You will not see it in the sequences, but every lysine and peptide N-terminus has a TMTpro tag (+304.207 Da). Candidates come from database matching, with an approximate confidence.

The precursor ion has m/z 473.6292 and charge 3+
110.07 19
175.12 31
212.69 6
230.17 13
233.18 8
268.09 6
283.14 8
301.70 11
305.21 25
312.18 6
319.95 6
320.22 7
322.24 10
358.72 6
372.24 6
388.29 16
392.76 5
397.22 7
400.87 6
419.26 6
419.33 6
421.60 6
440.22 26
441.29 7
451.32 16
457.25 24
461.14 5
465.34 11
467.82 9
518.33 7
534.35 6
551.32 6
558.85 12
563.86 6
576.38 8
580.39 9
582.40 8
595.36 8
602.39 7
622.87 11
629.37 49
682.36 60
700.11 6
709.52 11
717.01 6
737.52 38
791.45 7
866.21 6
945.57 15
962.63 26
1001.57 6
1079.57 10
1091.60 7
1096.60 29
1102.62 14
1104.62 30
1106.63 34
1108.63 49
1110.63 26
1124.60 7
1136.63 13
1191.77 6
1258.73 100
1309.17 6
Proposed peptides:
* KPQPGQR (moderate, 80%)
Precursor neutral mass: 1417.866 Da
Peak identities:
- y1, 175.12
- int. QPG, 283.14
- tag ion, 305.21
- y4-17, 440.22
- y4, 457.25
- b5^2+, 558.85
- y6, 682.36
- a1, 709.52
- b1, 737.52
- b3, 962.63

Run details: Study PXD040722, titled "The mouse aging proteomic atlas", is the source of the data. The material is from Mus musculus. Sample conditions: strain: C57BL/6J; genotype: wild type; mixed in run: ages 6, 15, 24 and 30 months. Protein digestion was performed with trypsin. The spectra were recorded on Orbitrap Fusion Lumos.